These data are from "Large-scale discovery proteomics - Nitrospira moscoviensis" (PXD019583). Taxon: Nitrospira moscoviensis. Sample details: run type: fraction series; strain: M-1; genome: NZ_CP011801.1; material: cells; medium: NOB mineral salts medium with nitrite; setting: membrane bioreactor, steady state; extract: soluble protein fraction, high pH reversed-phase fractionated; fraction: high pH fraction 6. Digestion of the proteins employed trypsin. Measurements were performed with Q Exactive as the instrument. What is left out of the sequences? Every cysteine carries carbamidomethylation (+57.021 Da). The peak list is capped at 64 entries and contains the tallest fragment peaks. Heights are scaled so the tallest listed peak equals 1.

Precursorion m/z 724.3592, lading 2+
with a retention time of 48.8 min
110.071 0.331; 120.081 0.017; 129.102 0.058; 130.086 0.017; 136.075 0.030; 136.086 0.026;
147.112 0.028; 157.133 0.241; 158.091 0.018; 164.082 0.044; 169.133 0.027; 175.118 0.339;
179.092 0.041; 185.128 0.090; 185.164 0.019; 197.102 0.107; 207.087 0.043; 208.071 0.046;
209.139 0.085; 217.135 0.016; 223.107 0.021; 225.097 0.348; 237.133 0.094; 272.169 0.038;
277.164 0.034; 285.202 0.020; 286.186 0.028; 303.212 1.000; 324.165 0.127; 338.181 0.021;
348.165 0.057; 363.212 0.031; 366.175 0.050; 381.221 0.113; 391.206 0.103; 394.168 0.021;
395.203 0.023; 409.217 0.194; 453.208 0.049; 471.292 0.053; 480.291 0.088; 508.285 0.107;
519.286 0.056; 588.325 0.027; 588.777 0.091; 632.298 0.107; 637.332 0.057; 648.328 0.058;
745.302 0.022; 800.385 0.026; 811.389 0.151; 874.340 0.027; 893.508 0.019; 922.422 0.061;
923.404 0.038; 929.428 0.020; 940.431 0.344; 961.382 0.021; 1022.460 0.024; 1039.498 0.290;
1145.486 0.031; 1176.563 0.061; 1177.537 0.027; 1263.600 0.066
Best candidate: AISHVEYETDKR, probability 0.99
PTMs: none
Chemical formula: C62H98N18O22
Precursor error: -4.5 ppm
Matched intensity: 87%
Protein: Elongation factor Tu (tufB, A0A0K2G9S8)
Position in protein: 69-80
Species: Nitrospira moscoviensis
Precursor neutral mass: 1446.704 Da
Fragment assignments:
mz,ion
175.118,y1
303.212,y2
519.286,y4
648.328,y5
811.389,y6
940.431,y7
1039.498,y8
1176.563,y9
588.777,y9++
1263.600,y10
632.298,y10++
185.128,b2
409.217,b4
508.285,b5
637.332,b6
800.385,b7
929.428,b8
158.091,y1-NH3
285.202,y2-H2O
286.186,y2-NH3
922.422,y7-H2O
923.404,y7-NH3
391.206,b4-H2O
157.133,a2
381.221,a4
480.291,a5
197.102,int(SH-CO)
207.087,int(SH-H2O)
209.139,int(HV-CO)
225.097,int(SH)
237.133,int(HV)
324.165,int(SHV)
338.181,int(ISH)
348.165,int(HVE-H2O)
366.175,int(HVE)
453.208,int(SHVE)
110.071,imm(H)
136.075,imm(Y)